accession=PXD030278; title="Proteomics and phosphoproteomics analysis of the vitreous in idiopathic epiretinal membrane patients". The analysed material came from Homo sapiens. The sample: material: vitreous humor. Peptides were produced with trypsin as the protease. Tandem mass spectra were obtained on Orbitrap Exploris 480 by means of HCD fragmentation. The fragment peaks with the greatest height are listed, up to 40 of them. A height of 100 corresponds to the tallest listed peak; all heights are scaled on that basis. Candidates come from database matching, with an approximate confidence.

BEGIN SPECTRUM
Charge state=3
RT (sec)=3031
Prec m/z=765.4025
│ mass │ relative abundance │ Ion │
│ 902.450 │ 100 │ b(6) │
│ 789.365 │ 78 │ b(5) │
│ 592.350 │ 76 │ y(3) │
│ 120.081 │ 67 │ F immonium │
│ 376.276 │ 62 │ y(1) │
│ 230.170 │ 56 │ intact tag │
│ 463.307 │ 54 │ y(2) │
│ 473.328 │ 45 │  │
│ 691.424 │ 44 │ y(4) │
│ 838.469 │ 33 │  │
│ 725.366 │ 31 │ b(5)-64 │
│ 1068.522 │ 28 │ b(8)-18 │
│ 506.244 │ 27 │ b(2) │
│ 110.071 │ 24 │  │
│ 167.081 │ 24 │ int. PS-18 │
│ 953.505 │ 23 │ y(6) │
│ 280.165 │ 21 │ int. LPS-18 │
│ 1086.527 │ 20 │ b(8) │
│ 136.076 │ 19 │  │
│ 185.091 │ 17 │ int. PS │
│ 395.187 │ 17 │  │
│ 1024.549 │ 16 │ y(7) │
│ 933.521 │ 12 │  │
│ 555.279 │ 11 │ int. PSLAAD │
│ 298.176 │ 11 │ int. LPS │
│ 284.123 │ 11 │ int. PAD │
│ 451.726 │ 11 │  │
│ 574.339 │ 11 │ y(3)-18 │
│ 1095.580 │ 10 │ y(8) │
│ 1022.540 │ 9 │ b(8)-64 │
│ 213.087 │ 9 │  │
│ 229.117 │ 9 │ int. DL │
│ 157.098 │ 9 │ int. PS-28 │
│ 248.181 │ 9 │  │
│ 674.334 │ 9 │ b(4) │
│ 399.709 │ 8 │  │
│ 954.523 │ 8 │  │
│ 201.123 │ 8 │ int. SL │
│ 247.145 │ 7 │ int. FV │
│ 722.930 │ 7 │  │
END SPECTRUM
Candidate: [+229.1629]-EM[+15.9949]PADLPSLAADFVESK[+229.1629]
How sure: 0.98
Molecular formula: C96[13C]8H166N20[15N]2O33S; Calculated mass: 2293.1917 Da; Precursor mass error: -2.6 ppm; Matched intensity: 81%; Bond coverage: 12 of 16; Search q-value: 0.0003; Source protein: Albumin (ALB, P02768); Species: Homo sapiens; Neutral mass: 2293.186 Da; Cleavage: one end was not made by the enzyme; Order not shown by the fragments: E1-M2, P3-A4, P7-S8, D12-F13